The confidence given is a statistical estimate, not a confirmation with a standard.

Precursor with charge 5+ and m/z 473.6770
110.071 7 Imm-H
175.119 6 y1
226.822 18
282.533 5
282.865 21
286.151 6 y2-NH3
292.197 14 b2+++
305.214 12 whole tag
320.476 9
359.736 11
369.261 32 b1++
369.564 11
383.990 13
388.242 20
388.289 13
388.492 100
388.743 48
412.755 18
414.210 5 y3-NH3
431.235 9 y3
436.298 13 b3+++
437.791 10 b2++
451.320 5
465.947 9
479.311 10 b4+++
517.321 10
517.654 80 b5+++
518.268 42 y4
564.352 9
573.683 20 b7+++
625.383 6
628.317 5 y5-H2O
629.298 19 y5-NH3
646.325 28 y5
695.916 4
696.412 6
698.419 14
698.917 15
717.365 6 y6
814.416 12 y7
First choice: [TMTpro]-K[TMTpro]HK[TMTpro]EDPAQSQQR
Conf.: 0.99
Elemental formula: C83[13C]21H173N25[15N]6O30; Residues the ladder does not order: none

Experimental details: Proteins were cut into peptides with trypsin. Recorded on Orbitrap Fusion Lumos.